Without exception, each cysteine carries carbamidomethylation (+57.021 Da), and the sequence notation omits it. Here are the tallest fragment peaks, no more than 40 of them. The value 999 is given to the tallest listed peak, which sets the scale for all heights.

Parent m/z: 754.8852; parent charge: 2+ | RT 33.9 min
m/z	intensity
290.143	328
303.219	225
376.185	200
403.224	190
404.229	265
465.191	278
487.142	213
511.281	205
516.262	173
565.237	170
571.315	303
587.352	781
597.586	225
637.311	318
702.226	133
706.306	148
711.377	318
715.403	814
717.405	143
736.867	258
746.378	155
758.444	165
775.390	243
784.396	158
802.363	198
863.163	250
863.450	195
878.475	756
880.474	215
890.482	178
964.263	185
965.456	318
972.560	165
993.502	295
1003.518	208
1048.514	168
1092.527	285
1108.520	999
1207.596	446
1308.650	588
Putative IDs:
#1 SLTVDDYQALLDR | 99%
Error: +2.7 ppm
Cleavages seen: 10 of 12
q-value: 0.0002
Assignments: 290.143 -> y2, 403.224 -> y3, 516.262 -> b5, 587.352 -> y5, 711.377 -> y12^2, 715.403 -> y6, 746.378 -> prec-NH3^2, 878.475 -> y7, 993.502 -> y8, 1108.520 -> y9, 1207.596 -> y10, 1308.650 -> y11

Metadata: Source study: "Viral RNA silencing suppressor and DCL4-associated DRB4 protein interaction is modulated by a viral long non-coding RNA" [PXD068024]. Species of origin: Nicotiana benthamiana. Recorded for this sample: material: leaf; treatment: TurboID-EYFP-p14 (bait); extract: streptavidin enrichment of biotinylated proteins; dose: 200 µM biotin; time: 40 h post-infiltration plus 6 h biotin; method: timsTOF Pro 2, DDA. Protease used: trypsin.